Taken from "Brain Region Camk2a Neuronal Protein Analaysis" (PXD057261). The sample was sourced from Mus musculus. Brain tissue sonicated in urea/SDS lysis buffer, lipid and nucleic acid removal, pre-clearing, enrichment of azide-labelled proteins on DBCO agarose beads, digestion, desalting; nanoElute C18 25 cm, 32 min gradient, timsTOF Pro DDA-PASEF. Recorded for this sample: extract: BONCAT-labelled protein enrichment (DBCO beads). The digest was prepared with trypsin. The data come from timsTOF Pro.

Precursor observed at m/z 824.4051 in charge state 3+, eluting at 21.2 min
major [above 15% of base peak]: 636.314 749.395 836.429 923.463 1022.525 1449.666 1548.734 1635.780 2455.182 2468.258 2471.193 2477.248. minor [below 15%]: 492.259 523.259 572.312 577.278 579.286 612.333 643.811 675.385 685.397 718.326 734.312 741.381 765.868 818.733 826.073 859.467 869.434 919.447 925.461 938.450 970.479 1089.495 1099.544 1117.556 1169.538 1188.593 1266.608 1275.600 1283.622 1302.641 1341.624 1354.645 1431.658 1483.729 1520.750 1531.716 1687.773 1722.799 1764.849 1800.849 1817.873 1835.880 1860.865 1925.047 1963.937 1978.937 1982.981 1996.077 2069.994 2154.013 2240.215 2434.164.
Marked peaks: 492.259 -> y4, 572.312 -> y6-CH4SO, 579.286 -> y5, 612.333 -> b6, 636.314 -> y6, 685.397 -> y7-CH4SO, 741.381 -> b7, 749.395 -> y7, 765.868 -> b14-H2O++, 818.733 -> precursor-NH3+++, 836.429 -> y8, 859.467 -> y9-CH4SO, 869.434 -> b8, 923.463 -> y9, 938.450 -> b18-NH3++, 970.479 -> b9, 1022.525 -> y10, 1099.544 -> y20++, 1117.556 -> b10, 1188.593 -> b11, 1283.622 -> y12, 1302.641 -> b12, 1354.645 -> y13, 1431.658 -> b13-H2O, 1449.666 -> b13, 1531.716 -> b14-NH3, 1548.734 -> b14, 1635.780 -> b15, 1722.799 -> b16, 1817.873 -> b17-H2O, 1835.880 -> b17, 2069.994 -> y19, 2471.193 -> precursor
Top hit: GSEKPLEQTFANM[Oxidation]VSSLGSGM[Oxidation]IR - 99%
Molecular formula: C103H171N29O37S2
Theoretical neutral mass: 2470.1832 Da
Mass error: +4.1 ppm
Cleavages seen: 16 of 22
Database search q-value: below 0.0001
Protein: Phosphatidylinositol-3-phosphatase SAC1 (Sacm1l, Q9EP69)
Location: 312-334
Precursor neutral mass: 2470.193 Da
Residues whose order the peaks leave open: G1-E3, P5-L6, G20-R23